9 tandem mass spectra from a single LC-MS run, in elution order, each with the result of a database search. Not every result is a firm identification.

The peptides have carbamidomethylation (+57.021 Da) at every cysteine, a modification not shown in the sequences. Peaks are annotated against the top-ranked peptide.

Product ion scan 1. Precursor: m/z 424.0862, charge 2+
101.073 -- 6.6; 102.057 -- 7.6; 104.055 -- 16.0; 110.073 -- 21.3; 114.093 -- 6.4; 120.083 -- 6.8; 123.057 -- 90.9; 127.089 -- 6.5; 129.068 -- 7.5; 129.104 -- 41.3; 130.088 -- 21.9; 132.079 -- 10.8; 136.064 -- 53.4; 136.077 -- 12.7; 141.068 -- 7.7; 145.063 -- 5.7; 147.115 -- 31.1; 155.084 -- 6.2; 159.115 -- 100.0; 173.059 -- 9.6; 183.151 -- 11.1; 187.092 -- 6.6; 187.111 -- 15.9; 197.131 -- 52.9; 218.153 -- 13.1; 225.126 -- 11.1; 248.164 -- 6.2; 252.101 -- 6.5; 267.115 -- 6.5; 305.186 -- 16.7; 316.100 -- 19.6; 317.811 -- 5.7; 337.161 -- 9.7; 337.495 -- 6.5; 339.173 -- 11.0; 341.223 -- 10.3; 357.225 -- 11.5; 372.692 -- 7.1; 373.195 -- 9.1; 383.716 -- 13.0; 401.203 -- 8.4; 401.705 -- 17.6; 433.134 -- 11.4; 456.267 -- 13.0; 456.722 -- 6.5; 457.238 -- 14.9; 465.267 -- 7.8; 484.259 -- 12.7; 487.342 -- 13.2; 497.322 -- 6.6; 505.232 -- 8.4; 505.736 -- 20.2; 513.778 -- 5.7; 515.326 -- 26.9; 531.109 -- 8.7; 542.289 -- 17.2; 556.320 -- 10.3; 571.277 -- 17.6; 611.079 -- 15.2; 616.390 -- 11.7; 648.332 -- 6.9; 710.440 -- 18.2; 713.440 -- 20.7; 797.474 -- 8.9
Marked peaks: no ion series assigned
Sequence: no peptide assigned

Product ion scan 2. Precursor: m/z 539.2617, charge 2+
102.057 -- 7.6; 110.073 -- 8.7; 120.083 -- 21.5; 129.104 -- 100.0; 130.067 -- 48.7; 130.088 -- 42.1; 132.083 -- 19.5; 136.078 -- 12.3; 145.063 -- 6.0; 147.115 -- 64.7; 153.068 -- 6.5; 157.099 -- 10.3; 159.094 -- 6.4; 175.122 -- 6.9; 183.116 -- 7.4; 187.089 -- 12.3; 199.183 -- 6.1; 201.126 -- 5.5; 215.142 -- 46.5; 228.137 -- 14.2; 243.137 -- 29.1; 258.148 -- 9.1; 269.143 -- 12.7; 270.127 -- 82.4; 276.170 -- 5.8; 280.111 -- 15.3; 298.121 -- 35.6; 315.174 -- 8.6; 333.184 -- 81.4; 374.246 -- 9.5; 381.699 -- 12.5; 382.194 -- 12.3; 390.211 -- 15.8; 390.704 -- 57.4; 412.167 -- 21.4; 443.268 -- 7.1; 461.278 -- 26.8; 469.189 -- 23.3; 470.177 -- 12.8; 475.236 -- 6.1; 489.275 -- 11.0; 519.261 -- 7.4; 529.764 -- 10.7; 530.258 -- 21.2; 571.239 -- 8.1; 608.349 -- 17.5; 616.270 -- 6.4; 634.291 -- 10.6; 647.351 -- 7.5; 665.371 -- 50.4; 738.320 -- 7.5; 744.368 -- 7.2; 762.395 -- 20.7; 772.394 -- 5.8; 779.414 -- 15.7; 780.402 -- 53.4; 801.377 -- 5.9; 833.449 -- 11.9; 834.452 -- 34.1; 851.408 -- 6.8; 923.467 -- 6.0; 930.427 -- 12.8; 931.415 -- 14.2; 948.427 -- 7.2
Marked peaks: no ion series assigned
Sequence: no peptide assigned

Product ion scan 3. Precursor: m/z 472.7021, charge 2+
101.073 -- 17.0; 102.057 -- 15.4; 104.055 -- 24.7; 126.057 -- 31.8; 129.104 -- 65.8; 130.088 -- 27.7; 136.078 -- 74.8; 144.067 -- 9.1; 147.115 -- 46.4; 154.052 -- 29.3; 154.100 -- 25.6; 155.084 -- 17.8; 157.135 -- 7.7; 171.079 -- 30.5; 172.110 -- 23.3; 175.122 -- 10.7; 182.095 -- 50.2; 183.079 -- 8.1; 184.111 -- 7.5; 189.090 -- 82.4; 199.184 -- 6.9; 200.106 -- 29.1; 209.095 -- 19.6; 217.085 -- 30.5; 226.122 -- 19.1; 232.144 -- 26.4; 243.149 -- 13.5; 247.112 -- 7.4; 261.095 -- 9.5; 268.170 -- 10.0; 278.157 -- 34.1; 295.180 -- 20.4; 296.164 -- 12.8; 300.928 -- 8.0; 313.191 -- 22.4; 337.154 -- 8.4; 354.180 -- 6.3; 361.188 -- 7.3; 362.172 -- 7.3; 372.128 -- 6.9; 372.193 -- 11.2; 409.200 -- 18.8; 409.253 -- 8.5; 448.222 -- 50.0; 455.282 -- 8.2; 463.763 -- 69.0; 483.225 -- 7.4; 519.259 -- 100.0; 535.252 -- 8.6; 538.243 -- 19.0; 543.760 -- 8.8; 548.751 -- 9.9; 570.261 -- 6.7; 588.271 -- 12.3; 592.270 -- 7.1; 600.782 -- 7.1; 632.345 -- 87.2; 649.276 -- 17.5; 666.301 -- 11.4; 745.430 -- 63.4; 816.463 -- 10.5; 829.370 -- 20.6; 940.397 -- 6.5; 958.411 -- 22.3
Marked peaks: M immonium 104.055, y1-NH3 130.088, Y immonium 136.078, y1 147.115, y4 538.243, y5-NH3 649.276, y5 666.301, y6 829.370
Sequence: DYQM(+15.99)M(+15.99)PK (confidence 65%)

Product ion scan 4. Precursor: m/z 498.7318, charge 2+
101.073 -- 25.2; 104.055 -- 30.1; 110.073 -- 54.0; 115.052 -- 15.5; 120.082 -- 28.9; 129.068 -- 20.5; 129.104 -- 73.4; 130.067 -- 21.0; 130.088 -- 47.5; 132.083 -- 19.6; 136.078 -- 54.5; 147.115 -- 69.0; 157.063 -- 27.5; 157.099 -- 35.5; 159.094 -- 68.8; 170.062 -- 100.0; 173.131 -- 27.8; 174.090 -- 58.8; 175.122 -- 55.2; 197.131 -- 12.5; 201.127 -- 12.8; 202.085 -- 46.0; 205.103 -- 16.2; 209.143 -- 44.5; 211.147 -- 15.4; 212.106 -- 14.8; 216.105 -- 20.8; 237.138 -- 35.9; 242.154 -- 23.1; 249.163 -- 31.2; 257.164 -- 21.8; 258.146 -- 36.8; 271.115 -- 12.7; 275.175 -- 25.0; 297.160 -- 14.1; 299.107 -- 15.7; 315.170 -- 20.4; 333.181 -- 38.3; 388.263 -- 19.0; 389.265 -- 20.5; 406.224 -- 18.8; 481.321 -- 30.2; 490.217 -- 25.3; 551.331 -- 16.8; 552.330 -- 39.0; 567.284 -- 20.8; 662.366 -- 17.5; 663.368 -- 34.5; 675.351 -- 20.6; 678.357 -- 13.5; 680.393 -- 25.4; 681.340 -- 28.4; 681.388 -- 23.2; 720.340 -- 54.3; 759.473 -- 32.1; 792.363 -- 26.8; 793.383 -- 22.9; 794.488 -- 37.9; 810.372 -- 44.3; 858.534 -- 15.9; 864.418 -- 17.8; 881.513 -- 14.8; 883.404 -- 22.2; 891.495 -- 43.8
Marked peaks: F immonium 120.082, y1-NH3 130.088, y1 147.115, W immonium 159.094, y2-H2O 258.146, y3-H2O 315.170, y3 333.181, parent-NH3(2+) 490.217, y5 567.284, y7-H2O 792.363, y7 810.372
Sequence: WENSFGEK (confidence 50%)

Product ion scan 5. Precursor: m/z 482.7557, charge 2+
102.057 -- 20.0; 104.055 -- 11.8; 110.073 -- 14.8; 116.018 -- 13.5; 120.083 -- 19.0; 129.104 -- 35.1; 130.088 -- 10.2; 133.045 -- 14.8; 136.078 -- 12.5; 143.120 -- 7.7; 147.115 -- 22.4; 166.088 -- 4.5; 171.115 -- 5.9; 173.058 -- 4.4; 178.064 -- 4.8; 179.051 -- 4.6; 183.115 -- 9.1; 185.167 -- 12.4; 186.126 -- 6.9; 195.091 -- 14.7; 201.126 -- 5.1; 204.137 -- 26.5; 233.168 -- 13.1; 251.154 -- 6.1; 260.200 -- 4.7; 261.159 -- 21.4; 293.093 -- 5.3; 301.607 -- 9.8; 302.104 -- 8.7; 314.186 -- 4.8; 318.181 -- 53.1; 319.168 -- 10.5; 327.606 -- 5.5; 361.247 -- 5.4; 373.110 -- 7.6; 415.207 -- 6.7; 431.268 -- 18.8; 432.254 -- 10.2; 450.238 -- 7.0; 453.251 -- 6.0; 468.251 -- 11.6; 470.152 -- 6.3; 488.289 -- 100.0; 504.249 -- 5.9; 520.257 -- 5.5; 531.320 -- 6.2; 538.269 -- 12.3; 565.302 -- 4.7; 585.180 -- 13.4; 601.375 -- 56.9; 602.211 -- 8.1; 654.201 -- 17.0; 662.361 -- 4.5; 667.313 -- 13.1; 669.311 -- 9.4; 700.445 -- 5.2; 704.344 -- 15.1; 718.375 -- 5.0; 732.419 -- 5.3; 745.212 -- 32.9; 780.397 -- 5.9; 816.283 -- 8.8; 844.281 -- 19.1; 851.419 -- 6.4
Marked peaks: H immonium 110.073, F immonium 120.083, y1-NH3 130.088, y1 147.115, a2 233.168, b2 261.159, b5-H2O 538.269, y6 704.344, y7 851.419
Sequence: LFSAHFDK (confidence 35%)

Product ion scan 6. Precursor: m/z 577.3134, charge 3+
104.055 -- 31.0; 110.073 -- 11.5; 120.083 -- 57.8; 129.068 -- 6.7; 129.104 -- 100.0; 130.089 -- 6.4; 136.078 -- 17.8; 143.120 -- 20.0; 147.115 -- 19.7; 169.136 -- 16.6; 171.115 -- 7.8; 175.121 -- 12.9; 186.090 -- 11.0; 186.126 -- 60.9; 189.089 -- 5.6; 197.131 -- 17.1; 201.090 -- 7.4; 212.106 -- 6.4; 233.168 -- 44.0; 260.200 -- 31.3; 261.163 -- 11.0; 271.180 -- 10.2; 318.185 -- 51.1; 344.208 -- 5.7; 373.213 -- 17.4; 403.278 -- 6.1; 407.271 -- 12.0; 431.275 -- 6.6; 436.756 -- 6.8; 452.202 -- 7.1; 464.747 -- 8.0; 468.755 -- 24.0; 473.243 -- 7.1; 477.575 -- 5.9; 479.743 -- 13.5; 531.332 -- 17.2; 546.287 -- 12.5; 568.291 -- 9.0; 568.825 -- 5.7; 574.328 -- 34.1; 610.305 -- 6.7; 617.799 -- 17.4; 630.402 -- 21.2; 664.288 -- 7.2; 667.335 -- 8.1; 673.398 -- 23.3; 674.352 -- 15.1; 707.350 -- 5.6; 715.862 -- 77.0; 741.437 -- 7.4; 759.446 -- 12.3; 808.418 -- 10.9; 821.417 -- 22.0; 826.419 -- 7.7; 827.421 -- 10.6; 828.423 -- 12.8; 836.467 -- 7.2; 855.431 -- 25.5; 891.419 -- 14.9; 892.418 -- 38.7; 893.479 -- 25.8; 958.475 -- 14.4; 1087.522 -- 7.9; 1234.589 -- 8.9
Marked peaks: no ion series assigned
Sequence: no peptide assigned

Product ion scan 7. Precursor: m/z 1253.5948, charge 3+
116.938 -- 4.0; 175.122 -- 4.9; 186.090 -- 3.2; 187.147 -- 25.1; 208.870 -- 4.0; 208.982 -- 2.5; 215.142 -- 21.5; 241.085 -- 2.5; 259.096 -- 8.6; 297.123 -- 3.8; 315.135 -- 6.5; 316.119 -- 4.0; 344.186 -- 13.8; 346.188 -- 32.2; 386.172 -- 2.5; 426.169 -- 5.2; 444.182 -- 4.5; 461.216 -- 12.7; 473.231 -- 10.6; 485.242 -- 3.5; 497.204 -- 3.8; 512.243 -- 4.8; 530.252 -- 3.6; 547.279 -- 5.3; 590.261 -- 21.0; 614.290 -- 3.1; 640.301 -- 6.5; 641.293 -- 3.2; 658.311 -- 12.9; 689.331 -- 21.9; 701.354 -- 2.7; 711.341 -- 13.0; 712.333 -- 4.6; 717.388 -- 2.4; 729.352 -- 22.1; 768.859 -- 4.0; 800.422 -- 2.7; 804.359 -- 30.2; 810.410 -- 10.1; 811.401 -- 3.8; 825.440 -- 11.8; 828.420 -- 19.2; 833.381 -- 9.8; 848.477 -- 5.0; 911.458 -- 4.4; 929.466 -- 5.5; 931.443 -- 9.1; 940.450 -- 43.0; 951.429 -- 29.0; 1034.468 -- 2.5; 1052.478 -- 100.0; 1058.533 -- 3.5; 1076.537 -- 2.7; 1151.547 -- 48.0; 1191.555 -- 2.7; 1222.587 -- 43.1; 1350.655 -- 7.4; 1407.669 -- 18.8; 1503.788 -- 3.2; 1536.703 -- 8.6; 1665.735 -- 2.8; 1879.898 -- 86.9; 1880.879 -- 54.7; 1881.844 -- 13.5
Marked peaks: no ion series assigned
Sequence: none found

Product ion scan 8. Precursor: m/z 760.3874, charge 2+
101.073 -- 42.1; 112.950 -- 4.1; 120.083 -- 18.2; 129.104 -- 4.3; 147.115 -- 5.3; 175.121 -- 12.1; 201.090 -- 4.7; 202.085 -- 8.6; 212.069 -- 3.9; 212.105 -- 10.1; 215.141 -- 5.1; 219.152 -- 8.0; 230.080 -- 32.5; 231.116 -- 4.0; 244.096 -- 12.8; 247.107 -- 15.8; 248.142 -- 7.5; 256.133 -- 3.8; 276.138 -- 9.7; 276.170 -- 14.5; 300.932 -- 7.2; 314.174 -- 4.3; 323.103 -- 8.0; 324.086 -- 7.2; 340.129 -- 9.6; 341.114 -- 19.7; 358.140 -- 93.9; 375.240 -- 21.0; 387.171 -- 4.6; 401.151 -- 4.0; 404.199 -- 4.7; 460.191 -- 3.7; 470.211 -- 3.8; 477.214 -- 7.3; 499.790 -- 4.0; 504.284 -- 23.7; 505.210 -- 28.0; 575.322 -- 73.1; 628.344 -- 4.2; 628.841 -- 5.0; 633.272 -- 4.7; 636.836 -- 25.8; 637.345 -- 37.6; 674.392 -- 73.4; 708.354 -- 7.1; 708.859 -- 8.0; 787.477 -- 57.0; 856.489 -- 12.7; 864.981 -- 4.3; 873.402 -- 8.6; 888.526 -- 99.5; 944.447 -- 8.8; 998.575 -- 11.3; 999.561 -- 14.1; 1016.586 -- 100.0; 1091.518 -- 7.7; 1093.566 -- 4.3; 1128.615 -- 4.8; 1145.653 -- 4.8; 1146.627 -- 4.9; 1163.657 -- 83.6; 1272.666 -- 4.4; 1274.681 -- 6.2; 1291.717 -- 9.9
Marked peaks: no ion series assigned
Sequence: no peptide assigned

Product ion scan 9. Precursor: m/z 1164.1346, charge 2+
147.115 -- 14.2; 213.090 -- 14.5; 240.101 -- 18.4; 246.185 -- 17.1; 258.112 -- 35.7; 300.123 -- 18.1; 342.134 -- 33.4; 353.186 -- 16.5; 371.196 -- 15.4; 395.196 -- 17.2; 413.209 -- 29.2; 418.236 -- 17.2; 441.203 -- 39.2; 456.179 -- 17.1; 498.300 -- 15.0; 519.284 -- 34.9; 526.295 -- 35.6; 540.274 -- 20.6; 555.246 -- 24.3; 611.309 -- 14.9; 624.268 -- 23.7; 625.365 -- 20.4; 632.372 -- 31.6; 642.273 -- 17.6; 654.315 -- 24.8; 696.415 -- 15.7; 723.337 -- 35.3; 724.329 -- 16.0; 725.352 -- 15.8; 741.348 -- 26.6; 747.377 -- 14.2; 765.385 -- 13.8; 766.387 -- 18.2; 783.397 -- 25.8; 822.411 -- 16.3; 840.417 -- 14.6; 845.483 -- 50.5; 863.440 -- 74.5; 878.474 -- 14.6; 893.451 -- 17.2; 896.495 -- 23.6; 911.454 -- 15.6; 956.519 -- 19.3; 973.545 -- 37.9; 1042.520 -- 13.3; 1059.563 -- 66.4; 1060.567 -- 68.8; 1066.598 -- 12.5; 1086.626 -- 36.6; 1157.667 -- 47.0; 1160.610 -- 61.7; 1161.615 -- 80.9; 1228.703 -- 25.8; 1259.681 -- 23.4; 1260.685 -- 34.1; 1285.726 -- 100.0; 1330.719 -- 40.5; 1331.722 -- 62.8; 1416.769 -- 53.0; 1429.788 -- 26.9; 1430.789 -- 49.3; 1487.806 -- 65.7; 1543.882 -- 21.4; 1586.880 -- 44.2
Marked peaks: no ion series assigned
Sequence: no peptide assigned

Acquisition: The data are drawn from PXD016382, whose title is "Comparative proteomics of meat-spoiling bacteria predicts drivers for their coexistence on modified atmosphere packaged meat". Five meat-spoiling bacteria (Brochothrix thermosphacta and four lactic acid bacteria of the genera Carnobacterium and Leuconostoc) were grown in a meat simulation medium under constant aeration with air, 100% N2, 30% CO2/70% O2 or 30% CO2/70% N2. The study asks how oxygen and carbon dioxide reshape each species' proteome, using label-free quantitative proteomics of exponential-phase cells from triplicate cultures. Recorded for this sample: material: bacterial cells; medium: meat simulation medium; time: exponential growth phase. Protein cleavage by trypsin. The instrument was Q Exactive HF-X, and the fragmentation method was HCD.